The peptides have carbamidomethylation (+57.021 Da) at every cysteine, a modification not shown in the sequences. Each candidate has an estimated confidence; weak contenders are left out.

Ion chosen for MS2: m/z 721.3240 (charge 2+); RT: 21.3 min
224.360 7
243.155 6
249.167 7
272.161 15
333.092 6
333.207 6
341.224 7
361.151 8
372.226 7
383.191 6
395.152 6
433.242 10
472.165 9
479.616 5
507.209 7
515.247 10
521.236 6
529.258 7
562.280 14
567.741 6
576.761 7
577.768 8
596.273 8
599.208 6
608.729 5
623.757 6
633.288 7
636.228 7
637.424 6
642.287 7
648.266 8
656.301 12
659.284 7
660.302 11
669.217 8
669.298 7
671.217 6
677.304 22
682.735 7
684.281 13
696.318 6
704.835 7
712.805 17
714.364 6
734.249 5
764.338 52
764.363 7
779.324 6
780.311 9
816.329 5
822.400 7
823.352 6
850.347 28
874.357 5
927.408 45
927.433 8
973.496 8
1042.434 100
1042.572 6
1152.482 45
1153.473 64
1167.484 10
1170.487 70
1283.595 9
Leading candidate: SAIQDYSDEGTQK 0.99
Chemical formula: C59H92N16O26
Intensity explained: 61%
Bond coverage: 9 of 12
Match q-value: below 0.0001
Assignments:
| m/z | ion |
|---|---|
| 272.161 | b3 |
| 383.191 | b4-NH3 |
| 433.242 | y4 |
| 515.247 | b5 |
| 562.280 | y5 |
| 633.288 | y11-H2O++ |
| 642.287 | y11++ |
| 660.302 | b6-H2O |
| 669.298 | y12-NH3++ |
| 677.304 | y6 |
| 712.805 | p-NH3++ |
| 764.338 | y7 |
| 927.408 | y8 |
| 1042.434 | y9 |
| 1152.482 | y10-H2O |
| 1153.473 | y10-NH3 |
| 1167.484 | b11 |
| 1170.487 | y10 |
| 1283.595 | y11 |

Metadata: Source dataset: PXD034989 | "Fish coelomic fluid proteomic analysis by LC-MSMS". Proteins were cut into peptides with trypsin. Instrument of acquisition: timsTOF Pro.